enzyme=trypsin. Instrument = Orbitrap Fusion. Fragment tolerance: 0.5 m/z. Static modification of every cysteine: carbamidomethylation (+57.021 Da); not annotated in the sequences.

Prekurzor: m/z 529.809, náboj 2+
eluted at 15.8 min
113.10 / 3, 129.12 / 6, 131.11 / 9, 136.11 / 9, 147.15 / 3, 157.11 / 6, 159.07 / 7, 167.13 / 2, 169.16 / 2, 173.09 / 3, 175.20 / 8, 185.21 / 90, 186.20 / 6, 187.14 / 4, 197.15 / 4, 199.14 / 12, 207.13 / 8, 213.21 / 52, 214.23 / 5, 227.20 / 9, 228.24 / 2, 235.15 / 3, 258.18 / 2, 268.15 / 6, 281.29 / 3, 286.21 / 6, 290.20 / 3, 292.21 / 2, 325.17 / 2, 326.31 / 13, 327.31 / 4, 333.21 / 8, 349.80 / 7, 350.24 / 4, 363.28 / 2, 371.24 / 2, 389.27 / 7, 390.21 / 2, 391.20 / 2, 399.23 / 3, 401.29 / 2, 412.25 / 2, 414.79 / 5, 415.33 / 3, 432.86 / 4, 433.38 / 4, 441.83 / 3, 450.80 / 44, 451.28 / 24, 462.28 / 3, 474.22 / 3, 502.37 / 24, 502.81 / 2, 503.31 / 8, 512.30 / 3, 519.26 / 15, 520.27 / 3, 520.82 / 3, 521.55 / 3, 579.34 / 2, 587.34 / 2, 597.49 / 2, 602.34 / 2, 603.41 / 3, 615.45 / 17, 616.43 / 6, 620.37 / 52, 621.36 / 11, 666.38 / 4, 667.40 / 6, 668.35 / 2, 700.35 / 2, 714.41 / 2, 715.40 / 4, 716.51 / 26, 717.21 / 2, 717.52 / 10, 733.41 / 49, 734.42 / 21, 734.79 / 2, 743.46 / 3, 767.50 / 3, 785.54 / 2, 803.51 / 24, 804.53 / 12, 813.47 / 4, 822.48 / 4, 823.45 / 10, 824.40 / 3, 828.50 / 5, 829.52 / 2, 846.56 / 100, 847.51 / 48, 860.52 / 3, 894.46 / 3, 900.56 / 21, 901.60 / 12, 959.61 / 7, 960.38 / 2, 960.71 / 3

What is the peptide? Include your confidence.
1. VIILTGEGEK, 99%

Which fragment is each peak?
mz,ion
846.56,y8
185.21,a2
620.37,y6
213.21,b2
733.41,y7
847.51,y8 M+1
734.42,y7 M+1
519.26,y5
326.31,b3
621.36,y6 M+1
333.21,y3
959.61,y9
129.12,y1-H2O
828.50,y8-H2O
715.40,y7-H2O
147.15,y1
462.28,y4
520.27,y5 M+1
258.18,y2-H2O
597.49,b6
602.34,y6-H2O